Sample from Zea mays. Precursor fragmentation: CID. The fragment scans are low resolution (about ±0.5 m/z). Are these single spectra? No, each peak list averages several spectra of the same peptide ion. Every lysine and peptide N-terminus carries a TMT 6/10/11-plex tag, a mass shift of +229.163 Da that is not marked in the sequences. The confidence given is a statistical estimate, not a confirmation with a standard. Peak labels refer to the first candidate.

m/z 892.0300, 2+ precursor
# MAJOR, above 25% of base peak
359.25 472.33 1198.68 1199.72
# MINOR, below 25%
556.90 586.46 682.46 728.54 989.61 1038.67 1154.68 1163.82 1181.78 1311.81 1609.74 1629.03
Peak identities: 359.25 is b1 | 472.33 is b2 | 682.46 is b4 | 728.54 is y6-H2O | 1181.78 is y10-NH3 | 1198.68 is y10 | 1199.72 is y10 isotope | 1311.81 is y11
Proposed sequence: EIIPLLEQTTQLR, probable, 90%
Formula: C77[13C]4H140N19[15N]O24; Calculated monoisotopic mass: 1782.0454 Da; Explained intensity: 92%